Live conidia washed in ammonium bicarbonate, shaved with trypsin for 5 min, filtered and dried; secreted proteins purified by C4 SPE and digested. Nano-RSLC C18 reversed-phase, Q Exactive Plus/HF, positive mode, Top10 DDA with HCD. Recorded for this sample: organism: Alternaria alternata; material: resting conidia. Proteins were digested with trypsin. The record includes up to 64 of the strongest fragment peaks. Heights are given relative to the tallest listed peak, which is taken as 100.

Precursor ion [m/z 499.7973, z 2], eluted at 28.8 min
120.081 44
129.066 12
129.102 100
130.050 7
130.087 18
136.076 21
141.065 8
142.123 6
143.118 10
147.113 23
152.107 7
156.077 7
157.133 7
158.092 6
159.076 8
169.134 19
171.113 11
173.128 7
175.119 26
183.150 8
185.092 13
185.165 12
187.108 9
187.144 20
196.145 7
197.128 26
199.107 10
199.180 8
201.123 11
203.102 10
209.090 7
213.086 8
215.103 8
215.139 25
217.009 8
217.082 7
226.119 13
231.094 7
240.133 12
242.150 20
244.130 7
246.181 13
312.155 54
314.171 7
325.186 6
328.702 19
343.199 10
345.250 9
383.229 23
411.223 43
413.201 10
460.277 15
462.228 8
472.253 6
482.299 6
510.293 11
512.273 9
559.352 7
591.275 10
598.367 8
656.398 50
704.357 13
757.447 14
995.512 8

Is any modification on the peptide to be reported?
None to report.

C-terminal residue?
K, lysine.

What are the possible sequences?
  GALTPVDVVK (0.99)

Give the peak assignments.
y1 at 147.113, y2 at 246.181, y3 at 345.250, y4 at 460.277, y5 at 559.352, y6 at 656.398, y6++ at 328.702, y7 at 757.447, b2 at 129.066, b3 at 242.150, b4 at 343.199, y1-H2O at 129.102, y1-NH3 at 130.087, b4-H2O at 325.186, internal PVD at 312.155, internal VDV at 314.171, internal ALTP at 383.229, internal PVDV at 411.223, internal TPVD at 413.201, internal PVDVV at 510.293